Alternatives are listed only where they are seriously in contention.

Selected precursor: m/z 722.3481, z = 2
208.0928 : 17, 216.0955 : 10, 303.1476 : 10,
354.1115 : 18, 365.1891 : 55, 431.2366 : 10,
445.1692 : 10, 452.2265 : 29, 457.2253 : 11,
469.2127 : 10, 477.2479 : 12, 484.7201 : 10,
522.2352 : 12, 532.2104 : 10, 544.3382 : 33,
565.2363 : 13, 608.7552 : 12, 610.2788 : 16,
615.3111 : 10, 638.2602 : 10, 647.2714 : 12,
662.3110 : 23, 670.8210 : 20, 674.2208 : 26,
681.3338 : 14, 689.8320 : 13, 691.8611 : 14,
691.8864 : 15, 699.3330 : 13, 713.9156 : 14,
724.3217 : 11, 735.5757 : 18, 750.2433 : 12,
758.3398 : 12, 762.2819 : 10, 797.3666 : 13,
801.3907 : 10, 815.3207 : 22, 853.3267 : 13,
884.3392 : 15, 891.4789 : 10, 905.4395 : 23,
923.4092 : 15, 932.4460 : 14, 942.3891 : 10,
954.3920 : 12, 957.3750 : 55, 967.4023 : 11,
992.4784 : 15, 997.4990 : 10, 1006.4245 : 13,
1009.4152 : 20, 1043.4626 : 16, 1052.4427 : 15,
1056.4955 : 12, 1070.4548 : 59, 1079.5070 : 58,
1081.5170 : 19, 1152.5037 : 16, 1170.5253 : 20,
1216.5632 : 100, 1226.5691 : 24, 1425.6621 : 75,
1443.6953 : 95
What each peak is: 365.1891 -> b3, 452.2265 -> b4, 522.2352 -> b5-NH3, 544.3382 -> y5, 905.4395 -> y8, 957.3750 -> b9, 992.4784 -> y9, 1052.4427 -> b10-H2O, 1070.4548 -> b10, 1079.5070 -> y10, 1152.5037 -> b11-NH3, 1216.5632 -> y11, 1443.6953 -> parent
First choice: NLHSSDMN[+0.9840]GLVQK - strong
Molecular formula: C59H98N18O22S
Monoisotopic mass: 1442.6824 Da
Error: -0.5 ppm
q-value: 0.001
Neutral mass: 1442.682 Da

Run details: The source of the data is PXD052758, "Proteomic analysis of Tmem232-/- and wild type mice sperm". Taxon: Mus musculus. Experimental condition: material: sperm from caudal epididymis; time: 8 weeks old; multiplexed genotypes: Tmem232 knockout and wild type. Digestion was done with trypsin. Spectra from timsTOF Pro. Note that fragments of known charge are reported as if singly charged.